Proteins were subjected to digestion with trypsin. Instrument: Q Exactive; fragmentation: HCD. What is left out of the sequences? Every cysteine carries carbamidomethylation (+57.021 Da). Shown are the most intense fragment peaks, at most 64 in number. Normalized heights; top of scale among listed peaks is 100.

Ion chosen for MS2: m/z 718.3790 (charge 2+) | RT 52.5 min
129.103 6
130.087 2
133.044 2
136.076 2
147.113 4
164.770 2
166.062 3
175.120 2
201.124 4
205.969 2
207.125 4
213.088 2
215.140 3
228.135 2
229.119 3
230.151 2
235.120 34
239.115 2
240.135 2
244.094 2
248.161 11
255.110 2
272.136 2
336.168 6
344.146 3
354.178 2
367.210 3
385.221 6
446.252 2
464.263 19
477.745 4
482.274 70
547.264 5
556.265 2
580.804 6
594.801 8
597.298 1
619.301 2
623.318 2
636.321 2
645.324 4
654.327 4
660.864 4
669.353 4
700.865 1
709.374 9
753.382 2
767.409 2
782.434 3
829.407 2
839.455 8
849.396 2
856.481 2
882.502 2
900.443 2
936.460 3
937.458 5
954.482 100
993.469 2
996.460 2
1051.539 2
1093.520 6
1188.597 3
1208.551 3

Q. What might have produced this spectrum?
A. DRFHLLGDPHTK
Conf.: 99%

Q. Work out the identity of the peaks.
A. 129.103 -> y1-H2O, 130.087 -> y1-NH3, 147.113 -> y1, 207.125 -> internal-PH-CO, 213.088 -> internal-DP, 230.151 -> y2-H2O, 235.120 -> internal-PH, 239.115 -> internal-HT, 248.161 -> y2, 255.110 -> b2-NH3, 272.136 -> b2, 336.168 -> internal-PHT, 367.210 -> y3-H2O, 385.221 -> y3, 464.263 -> y4-H2O, 477.745 -> b8 2+, 482.274 -> y4, 556.265 -> b4, 594.801 -> b10 2+, 597.298 -> y5, 645.324 -> b11 2+, 654.327 -> y6, 660.864 -> y11 2+, 669.353 -> b5, 709.374 -> precursor-H2O 2+, 767.409 -> y7, 782.434 -> b6, 839.455 -> b7, 937.458 -> b8-NH3, 954.482 -> b8, 1051.539 -> b9, 1188.597 -> b10

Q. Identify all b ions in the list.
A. b2, b4, b5, b6, b7, b8, b9, b10 and b11.

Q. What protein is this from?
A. Sialic acid-binding Ig-like lectin 9 (SIGLEC9, Q9Y336), residues 89 to 100.

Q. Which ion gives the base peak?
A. That's b8 at m/z 954.482, in other words the first 8 residues (DRFHLLGD), charge 1+.